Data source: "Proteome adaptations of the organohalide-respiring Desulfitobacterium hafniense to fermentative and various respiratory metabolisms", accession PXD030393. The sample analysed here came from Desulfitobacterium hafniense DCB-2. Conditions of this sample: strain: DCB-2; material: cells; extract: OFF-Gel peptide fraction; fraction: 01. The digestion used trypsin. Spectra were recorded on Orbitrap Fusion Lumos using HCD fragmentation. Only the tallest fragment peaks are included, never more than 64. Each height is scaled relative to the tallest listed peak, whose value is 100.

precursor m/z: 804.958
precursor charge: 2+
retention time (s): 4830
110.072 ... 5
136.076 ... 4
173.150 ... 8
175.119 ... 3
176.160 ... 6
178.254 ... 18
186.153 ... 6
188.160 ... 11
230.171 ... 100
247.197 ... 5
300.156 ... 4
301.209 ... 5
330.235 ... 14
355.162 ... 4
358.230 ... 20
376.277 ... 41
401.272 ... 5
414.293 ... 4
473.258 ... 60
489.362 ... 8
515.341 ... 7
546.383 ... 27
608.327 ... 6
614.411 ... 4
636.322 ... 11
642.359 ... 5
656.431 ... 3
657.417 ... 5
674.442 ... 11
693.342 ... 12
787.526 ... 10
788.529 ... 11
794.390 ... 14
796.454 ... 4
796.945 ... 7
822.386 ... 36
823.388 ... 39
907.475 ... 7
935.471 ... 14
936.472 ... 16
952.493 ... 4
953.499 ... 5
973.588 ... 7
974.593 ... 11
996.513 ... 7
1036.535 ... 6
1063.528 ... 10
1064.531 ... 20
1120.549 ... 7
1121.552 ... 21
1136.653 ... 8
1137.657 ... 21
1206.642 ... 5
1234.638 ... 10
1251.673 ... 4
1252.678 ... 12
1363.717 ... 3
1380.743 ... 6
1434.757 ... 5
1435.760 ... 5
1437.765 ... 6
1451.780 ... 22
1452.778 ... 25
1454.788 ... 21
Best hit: (+229.16)-QDYGELQGLK(+229.16)
Assignment confidence: 0.99
Other contenders: none in contention
Modified residues: a TMT 6/10/11-plex tag on the N-terminus and a TMT 6/10/11-plex tag on K10
Elemental formula: C66[13C]8H119N15[15N]2O22
Calculated monoisotopic mass: 1607.8925 Da
Explained intensity: 55%
Bonds covered: 9 of 9
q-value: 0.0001
Source protein: Cob(I)alamin adenosyltransferase (Dhaf_3008, B8FYV8)
Order not shown by the fragments: none
Peak labels:
ion	m/z
imm. Y	136.08
cleaved tag	230.17
internal-GEL	300.16
a1	330.24
b1	358.23
y1	376.28
b2	473.26
y2	489.36
y3	546.38
a3	608.33
b3	636.32
y4-H2O	656.43
y4-NH3	657.42
y4	674.44
b4	693.34
y5	787.53
a5	794.39
b5	822.39
a6	907.48
b6	935.47
b6 13C	936.47
y7	973.59
b7	1063.53
b8	1120.55
y8	1136.65
y9	1251.67